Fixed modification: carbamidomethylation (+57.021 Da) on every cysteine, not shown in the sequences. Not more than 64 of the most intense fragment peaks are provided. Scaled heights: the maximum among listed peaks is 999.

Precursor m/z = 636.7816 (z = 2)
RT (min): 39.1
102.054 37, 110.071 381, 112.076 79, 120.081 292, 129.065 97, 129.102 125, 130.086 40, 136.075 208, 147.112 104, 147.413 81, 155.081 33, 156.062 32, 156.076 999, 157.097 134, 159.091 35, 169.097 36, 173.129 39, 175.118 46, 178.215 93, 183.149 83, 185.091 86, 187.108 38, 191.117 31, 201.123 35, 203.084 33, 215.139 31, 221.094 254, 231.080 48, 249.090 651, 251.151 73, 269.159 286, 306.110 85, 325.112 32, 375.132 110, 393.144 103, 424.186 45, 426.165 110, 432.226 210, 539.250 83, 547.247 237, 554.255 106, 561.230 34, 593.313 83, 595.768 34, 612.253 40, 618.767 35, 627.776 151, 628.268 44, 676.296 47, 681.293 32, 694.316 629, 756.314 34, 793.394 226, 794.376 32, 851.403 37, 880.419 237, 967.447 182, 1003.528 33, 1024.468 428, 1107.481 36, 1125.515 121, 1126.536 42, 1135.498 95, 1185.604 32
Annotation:
m/z 156.08: y1
m/z 269.16: y2
m/z 432.23: y3
m/z 547.25: y4
m/z 694.32: y5
m/z 793.39: y6
m/z 880.42: y7
m/z 967.45: y8
m/z 1024.47: y9
m/z 1125.52: y10
m/z 249.09: b2
m/z 306.11: b3
m/z 393.14: b4
m/z 251.15: y2-H2O
m/z 676.30: y5-H2O
m/z 554.26: y10-H2O^2
m/z 185.09: b2-CH4SO
m/z 231.08: b2-H2O
m/z 375.13: b4-H2O
m/z 561.23: b6-H2O
m/z 221.09: a2
m/z 627.78: prec-H2O^2
m/z 628.27: prec-NH3^2
m/z 169.10: int. SV-H2O
m/z 187.11: int. SV
m/z 426.17: int. FDY
m/z 539.25: int. FDYI
m/z 110.07: Imm-H
m/z 120.08: Imm-F
m/z 136.08: Imm-Y
m/z 1126.54: y10+i
Peptide: M(ox)TGSSVFDYIH
P(correct): 0.99
Not ruled out: nothing close
Mods: oxidation on M1
Molecular formula: C56H81N13O19S
Precursor mass error: -0.5 ppm
Share of listed intensity explained: 79%
Neutral mass: 1271.549 Da
Peptide ends: one end was not made by the enzyme

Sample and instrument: Sample conditions: run type: standard; material: synthetic tryptic peptide pool. Instrument: Orbitrap Fusion ETD, HCD. The sample consists of synthetic peptides.